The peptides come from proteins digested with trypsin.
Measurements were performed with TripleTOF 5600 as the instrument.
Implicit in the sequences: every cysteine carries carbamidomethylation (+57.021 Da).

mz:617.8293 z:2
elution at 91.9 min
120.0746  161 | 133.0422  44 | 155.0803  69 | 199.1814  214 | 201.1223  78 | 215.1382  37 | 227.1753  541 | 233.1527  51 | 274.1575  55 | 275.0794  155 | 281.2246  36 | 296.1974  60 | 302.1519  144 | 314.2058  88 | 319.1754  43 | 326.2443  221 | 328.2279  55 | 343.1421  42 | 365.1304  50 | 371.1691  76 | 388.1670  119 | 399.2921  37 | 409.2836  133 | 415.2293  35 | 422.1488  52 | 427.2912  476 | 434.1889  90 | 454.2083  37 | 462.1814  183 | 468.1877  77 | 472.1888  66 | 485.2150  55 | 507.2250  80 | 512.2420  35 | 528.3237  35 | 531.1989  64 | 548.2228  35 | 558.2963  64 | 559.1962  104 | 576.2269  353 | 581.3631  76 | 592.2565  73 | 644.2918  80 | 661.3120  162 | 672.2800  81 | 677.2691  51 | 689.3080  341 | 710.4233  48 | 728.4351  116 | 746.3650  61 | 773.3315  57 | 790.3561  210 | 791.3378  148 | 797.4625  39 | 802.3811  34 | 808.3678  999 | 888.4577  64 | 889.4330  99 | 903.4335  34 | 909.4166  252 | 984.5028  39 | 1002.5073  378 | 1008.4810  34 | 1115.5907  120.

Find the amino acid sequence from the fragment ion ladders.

The uncharged mass of the precursor at m/z 617.8293 (2+) is 1233.644 Da.

y ions read from the C-terminal end; the starting point is water plus a proton (19.018):
y2 233.1527: +214.1349 = maybe L/I + T; order not shown
y4 507.2250: +274.0723 = maybe C(+57.02) + N; order not shown
y ion 808.3678: +301.1428 = a gap of unknown composition
y ion 909.4166: +101.0488 = T
y ion 1008.4810: +99.0644 = V
Step from the final y ion to the whole peptide (MH+): 226.17 = tentatively L/I + L/I

With a proton (1.007) as the starting point, the b ladder from the N-terminus reads:
b2 227.1753: +226.1680 = tentatively L/I + L/I
b3 326.2443: +99.0690 = V
b4 427.2912: +101.0469 = T
b6 581.3631: +154.0719 = maybe G + P; order not shown
b7 728.4351: +147.0720 = F
b8 888.4577: +160.0226 = C(+57.02)
b9 1002.5073: +114.0496 = N
b10 1115.5907: +113.0834 = L/I
MH+ minus water minus the last b ion: 101.05 = T

From these steps alone: (226.1680 Da)VT(154.0719 Da)FCNLT. Leu and Ile weigh the same, so both are written L.

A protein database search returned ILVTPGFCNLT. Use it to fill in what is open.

The gap of 226.1680 is IL, calculated 226.168.
The gap of 154.0719 is PG, calculated 154.074.
Total: 1233.643 Da calculated, 1233.644 Da from the precursor.

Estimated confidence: very high, 99%
Ion assignments: y7 at 808.3678 | b2 at 227.1753 | b4 at 427.2912 | b9 at 1002.5073 | PGFCN internal at 576.2269 | PGFCNL internal at 689.3080 | y8 at 909.4166 | b3 at 326.2443 | a2 at 199.1814 | y7-H2O at 790.3561 | PGFC internal at 462.1814 | CN internal at 275.0794 | y7-NH3 at 791.3378 | PGF internal at 302.1519 | b4-H2O at 409.2836 | b10 at 1115.5907 | CNL internal at 388.1670 | b7 at 728.4351 | LVT internal at 314.2058 | y4 at 507.2250 | VT internal at 201.1223 | b6 at 581.3631 | PG internal at 155.0803 | b8 at 888.4577 | LVT-H2O internal at 296.1974 | FCN internal at 422.1488 | y2 at 233.1527 | GFC internal at 365.1304 | b7-H2O at 710.4233 | immonium C(cam) at 133.0422 | b9-H2O at 984.5028 | y2-H2O at 215.1382 | y9 at 1008.4810